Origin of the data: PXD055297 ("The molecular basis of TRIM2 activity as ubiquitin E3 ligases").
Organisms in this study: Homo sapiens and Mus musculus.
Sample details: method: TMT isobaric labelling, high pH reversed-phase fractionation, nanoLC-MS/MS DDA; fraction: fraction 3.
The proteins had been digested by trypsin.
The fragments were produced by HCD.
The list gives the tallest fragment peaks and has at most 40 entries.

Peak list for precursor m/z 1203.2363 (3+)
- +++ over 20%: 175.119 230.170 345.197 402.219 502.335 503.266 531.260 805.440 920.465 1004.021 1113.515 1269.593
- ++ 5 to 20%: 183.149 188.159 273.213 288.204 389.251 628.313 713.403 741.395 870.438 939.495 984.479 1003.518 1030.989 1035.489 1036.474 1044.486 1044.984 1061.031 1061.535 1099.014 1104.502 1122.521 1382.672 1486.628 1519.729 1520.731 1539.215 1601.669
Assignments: 175.119 y1; 230.170 tag ion; 288.204 y2; 345.197 b1; 389.251 y3; 402.219 b2; 502.335 y4; 503.266 a3; 531.260 b3; 628.313 b4; 713.403 a5; 741.395 b5; 805.440 y7; 870.438 b6; 920.465 y8; 984.479 b7; 1003.518 y15(2+); 1004.021 y15(2+) M+1; 1035.489 y9; 1044.486 b14(2+); 1044.984 b14(2+) M+1; 1061.031 y16(2+); 1061.535 y16(2+) M+1; 1104.502 y10-H2O; 1113.515 b8; 1122.521 y10; 1269.593 y11; 1382.672 y12; 1486.628 b11; 1519.729 y13; 1520.731 y13 M+1; 1601.669 b12
ID: [TMT6plex]-DGEPIENEEEDDEK[TMT6plex]HIFSDDSSELTIR as its M+1 isotope (0.80) or other (0.20)